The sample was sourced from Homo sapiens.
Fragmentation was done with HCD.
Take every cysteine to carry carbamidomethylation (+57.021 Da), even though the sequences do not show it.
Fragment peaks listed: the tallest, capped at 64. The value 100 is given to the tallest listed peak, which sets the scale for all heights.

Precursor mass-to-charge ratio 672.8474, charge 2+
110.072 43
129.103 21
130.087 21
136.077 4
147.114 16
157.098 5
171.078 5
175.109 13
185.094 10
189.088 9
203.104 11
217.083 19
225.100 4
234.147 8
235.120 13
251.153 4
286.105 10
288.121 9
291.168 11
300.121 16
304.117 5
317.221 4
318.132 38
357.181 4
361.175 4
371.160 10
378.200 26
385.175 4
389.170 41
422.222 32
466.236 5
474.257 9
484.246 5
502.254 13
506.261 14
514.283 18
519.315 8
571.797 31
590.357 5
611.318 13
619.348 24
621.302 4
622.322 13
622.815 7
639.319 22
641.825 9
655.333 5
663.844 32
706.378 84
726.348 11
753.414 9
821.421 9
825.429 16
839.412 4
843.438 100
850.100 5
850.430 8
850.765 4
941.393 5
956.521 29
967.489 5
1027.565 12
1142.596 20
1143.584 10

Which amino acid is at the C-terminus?
That is lysine (K).

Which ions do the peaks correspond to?
y1 +K 147.11
y2 +S 234.15
y3 +G 291.17
y4 +S 378.20
y5 +Q 506.26
y6 +L 619.35
y7 +S 706.38
y8 +H 843.44
y8^2 422.22
y9 +L 956.52
y10 +A 1027.57
y10^2 514.28
y11 +D 1142.60
y11^2 571.80
y12^2 +T 622.32
b2 +TT 203.10
b3 +D 318.13
b4 +A 389.17
b5 +L 502.25
b6 +H 639.32
b7 +S 726.35
b9 +LQ 967.49
b9^2 484.25
y1-H2O 129.10
y1-NH3 130.09
y4-NH3 361.18
y8-H2O 825.43
b2-H2O 185.09
b3-H2O 300.12
b4-H2O 371.16
b6-H2O 621.30
b8-H2O 821.42
a2 175.11
a5 474.26
a6 611.32
precursor-H2O^2 663.84
internal-TD-CO 189.09
internal-TD 217.08
internal-HS 225.10
internal-LH 251.15
internal-TDA 288.12
immonium H 110.07

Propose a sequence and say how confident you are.
TTDALHSLQSGSK
ID confidence: firm, 99%

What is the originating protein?
Membrane-associated guanylate kinase, WW and PDZ domain-containing protein 1 (MAGI1, Q96QZ7), residues 203 to 215.